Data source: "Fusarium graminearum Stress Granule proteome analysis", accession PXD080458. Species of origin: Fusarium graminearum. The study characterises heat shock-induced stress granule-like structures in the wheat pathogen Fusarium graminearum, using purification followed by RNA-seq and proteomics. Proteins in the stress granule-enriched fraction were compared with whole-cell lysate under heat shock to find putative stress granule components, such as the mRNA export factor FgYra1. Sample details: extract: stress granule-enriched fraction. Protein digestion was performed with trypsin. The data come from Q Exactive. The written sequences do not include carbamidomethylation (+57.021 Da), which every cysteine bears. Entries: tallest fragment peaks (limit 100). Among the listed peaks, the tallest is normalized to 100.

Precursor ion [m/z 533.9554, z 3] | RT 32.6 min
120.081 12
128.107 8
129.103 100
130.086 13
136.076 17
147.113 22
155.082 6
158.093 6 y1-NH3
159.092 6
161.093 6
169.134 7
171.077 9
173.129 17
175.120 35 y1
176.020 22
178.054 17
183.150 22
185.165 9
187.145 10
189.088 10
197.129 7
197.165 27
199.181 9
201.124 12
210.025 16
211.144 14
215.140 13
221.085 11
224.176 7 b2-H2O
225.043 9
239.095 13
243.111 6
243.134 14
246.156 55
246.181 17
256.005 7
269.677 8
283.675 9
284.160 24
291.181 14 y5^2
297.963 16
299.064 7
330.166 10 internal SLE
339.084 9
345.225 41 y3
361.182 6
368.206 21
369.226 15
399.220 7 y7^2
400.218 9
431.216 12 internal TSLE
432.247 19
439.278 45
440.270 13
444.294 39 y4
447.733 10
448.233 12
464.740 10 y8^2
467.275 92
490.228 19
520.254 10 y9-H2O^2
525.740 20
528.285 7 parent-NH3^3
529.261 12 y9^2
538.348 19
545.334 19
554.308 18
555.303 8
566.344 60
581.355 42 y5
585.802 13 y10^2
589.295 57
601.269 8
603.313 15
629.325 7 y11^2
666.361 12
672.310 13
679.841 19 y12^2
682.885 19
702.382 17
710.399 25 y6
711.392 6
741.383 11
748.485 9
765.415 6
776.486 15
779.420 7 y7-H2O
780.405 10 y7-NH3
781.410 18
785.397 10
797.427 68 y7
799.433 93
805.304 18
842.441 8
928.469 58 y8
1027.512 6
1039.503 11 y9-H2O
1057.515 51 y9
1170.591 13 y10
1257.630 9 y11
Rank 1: KITSLEMSEHVGIR
Confidence: very strong
Runners-up: none close
Mods: none | Precursor mass error: -0.4 ppm | Explained intensity: 28% | Backbone bonds with an ion: 11 of 13 | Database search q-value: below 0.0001 | Protein match: Sphingolipid C9-methyltransferase 2 (MT2, I1RNL0) | Position in protein: 330-343 | Measured neutral mass: 1598.844 Da